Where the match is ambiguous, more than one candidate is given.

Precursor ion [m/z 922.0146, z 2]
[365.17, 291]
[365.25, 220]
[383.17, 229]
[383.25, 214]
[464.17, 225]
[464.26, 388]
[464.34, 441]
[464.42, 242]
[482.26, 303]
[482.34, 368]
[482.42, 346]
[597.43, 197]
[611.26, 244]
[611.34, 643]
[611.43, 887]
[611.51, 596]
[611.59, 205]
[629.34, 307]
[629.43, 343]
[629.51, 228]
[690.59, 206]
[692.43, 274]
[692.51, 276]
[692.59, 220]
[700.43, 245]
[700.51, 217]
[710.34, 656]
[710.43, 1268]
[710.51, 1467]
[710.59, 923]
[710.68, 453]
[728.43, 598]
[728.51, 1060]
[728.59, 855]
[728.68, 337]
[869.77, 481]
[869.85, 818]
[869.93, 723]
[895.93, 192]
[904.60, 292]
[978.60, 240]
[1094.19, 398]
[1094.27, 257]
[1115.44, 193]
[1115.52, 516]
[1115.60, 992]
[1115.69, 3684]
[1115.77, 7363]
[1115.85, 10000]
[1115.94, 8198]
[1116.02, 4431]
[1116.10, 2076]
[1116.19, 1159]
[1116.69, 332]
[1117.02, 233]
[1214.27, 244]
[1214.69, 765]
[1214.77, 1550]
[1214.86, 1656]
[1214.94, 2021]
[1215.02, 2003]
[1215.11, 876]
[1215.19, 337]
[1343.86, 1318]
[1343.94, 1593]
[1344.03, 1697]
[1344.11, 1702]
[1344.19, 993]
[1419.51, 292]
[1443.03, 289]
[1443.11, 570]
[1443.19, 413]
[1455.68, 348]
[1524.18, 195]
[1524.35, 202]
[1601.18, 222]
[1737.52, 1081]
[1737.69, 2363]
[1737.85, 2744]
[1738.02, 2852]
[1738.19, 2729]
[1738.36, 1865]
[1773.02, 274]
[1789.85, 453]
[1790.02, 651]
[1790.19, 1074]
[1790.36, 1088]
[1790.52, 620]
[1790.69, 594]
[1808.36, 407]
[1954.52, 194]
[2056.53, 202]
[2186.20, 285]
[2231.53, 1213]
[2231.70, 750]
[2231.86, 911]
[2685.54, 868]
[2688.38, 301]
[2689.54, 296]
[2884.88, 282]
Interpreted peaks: {"y6": 690.59, "y10": 1115.85, "y11 +V": 1214.94, "y12 +E": 1344.11, "y13 +V": 1443.11, "y15 +GT": 1601.18, "b6": 629.43, "b7 +V": 728.51, "b4-H2O": 383.25, "b5-H2O": 482.34, "b6-H2O": 611.43, "b7-H2O": 710.51, "a7": 700.51}
Leading candidate: EIGTVEVPQEAFVAILK (90%)
Chemical formula: C85H139N19O26
Calculated mass: 1842.0139 Da
Explained intensity: 19%
Bond coverage: 6 of 16
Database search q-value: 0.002
Source protein: Elongation factor 4 (lepA, Q6MTR6)
Order taken from the database: E1-I2, G3-T4, P8-A11, F12-K17

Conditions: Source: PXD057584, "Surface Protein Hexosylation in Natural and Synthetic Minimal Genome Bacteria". Species listed for the study: Mycoplasmoides genitalium G37 and Mycoplasma mycoides subsp. capri str. GM12. Conditions of this sample: strain: JCVI-Syn3A; material: membrane-enriched cell fraction; genotype: synthetic minimal genome; medium: SP4 medium with 3 mg/mL maltose; time: stationary phase; extract: trypsin/Lys-C digest, C18 cleanup. Digestion was done with trypsin. For these measurements the instrument was LTQ Orbitrap Velos Pro. Fragment m/z values are accurate only to about 0.5.